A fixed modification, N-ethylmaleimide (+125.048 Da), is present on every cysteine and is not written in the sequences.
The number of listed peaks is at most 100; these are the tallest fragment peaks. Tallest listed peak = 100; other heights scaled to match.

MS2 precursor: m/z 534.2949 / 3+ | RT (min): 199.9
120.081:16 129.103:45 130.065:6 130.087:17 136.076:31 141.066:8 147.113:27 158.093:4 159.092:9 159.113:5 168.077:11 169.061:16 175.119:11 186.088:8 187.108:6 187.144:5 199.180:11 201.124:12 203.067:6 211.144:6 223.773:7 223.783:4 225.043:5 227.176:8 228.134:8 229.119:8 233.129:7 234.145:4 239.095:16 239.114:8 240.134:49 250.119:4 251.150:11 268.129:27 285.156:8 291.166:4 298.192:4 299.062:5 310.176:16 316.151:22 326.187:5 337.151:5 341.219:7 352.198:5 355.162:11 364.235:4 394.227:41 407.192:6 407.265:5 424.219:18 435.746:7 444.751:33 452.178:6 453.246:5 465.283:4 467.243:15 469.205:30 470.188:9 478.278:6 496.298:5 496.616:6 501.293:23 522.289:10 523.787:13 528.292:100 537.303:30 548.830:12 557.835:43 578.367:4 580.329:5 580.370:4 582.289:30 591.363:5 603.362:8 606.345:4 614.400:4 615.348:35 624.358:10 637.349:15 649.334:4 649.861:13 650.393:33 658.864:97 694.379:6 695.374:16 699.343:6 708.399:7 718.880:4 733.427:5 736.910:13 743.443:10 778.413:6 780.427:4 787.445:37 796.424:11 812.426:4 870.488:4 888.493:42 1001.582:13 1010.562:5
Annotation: 147.113 y1+ +K, 310.176 y2+ +Y, 424.219 y3+ +N, 537.303 y4+ +I, 650.393 y5+ +I, 787.445 y6+ +H, 394.227 y6++, 888.493 y7+ +T, 444.751 y7++, 1001.582 y8+ +L, 501.293 y8++, 557.835 y9++ +L, 615.348 y10++ +D, 658.864 y11++ +S, 708.399 y12++ +V, 736.910 y13++ +G, 186.088 b2+ +QG, 285.156 b3+ +V, 129.103 y1-H2O+, 130.087 y1-NH3+, 407.192 y3-NH3+, 870.488 y7-H2O+, 435.746 y7-H2O++, 548.830 y9-H2O++, 606.345 y10-H2O++, 649.861 y11-H2O++, 168.077 b2-H2O+, 169.061 b2-NH3+, 268.129 b3-NH3+, 355.162 b4-NH3+, 469.205 b5-H2O+, 470.188 b5-NH3+, 582.289 b6-H2O+, 695.374 b7-H2O+, 796.424 b8-H2O+, 467.243 b9-H2O++, 523.787 b10-H2O++, 580.329 b11-H2O++, 637.349 b12-H2O++, 718.880 b13-H2O++, 158.093 a2+, 528.292 precursor-H2O+++, 159.113 int. VS-CO, 187.108 int. VS, 199.180 int. LL-CO, 201.124 int. DL-CO, 203.067 int. SD, 227.176 int. LL, 228.134 int. IN, 229.119 int. DL, 239.114 int. TH, 251.150 int. HI, 316.151 int. SDL, 341.219 int. IIN, 352.198 int. LTH, 364.235 int. HII, 465.283 int. LLTH, 478.278 int. HIIN, 136.076 Imm-Y
Possible sequences:
1. QGVSDLLTHIINYK 0.99
Calculated monoisotopic mass: 1599.8621 Da; Explained intensity: 78%; Bonds covered: 13 of 13; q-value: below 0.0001; Protein match: Mitogen-activated protein kinase kinase kinase 4 (Mekk1, Q95YH7); Residues: 366-379; Protein's organism: Drosophila melanogaster; Observed mass: 1599.863 Da; Order taken from the database: none

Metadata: Derived from Drosophila melanogaster. Sample conditions: strain: S2R+; material: cells; genotype: control knockdown (lacZ dsRNA). The peptides result from digestion with trypsin. The measurements used Q Exactive Plus as the mass spectrometer and HCD for fragmentation.